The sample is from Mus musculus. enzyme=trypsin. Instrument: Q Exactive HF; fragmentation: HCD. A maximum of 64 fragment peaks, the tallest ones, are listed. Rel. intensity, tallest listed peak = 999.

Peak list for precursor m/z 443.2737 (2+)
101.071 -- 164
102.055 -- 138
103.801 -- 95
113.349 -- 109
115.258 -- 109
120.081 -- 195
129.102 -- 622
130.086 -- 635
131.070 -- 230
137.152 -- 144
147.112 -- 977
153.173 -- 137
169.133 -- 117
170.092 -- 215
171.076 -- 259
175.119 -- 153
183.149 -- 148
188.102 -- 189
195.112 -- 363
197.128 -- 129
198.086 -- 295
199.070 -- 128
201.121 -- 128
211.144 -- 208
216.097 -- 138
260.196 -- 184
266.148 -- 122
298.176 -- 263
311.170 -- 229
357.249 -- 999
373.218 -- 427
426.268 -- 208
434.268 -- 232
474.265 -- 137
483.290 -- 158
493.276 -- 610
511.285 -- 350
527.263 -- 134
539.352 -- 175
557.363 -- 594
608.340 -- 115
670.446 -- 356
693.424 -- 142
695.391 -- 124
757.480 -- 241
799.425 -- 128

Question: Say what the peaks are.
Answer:
101.07: a1
129.10: y1-H2O
130.09: y1-NH3
147.11: y1
183.15: int(PL-CO)
188.10: a2
198.09: b2-H2O
199.07: b2-NH3
201.12: int(SL)
211.14: int(PL)
216.10: b2
260.20: y2
298.18: int(LSP)
311.17: b3-H2O
357.25: y3
426.27: y4-H2O
434.27: p-H2O++
511.29: b5-H2O
539.35: y5-H2O
557.36: y5
608.34: b6-H2O
670.45: y6
757.48: y7

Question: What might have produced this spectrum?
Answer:
* QSLLSPLK [very strong]

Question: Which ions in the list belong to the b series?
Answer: b2.